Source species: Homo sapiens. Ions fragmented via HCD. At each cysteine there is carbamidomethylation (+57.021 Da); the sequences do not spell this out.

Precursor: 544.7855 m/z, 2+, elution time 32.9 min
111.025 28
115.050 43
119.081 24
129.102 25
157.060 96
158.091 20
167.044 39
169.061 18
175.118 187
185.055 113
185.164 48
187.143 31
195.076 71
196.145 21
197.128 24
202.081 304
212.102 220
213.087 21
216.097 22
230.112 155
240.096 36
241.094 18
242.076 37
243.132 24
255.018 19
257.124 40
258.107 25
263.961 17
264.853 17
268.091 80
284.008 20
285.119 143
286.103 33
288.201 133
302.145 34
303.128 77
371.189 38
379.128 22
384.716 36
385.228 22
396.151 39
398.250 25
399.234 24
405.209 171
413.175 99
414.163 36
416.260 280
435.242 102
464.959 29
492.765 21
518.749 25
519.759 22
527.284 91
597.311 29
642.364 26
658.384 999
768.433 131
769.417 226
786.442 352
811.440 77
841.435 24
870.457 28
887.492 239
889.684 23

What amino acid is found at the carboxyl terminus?
Arginine (R).

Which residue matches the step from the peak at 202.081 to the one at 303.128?
gap=101.047; residue=threonine (T); residue mass=101.048

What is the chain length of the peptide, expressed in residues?
9 residues in total.

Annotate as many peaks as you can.
y1 at 175.118, y2 at 288.201, y3 at 416.260, y5 at 658.384, y6 at 786.442, y7 at 887.492, b2 at 202.081, b3 at 303.128, y1-NH3 at 158.091, y3-H2O at 398.250, y3-NH3 at 399.234, y6-H2O at 768.433, y6-NH3 at 769.417, y6-H2O++ at 384.716, y7-NH3 at 870.457, y7-H2O++ at 435.242, b2-NH3 at 185.055, b3-H2O at 285.119, b3-NH3 at 286.103, b4-H2O at 413.175, b4-NH3 at 414.163, int TQ-H2O at 212.102, int NT at 216.097, int TQ at 230.112, int EQ-H2O at 240.096, int IE at 243.132, int EQ at 258.107, int QIE at 371.189

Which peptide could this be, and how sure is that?
SNTQIEQLR
How sure: high, 99%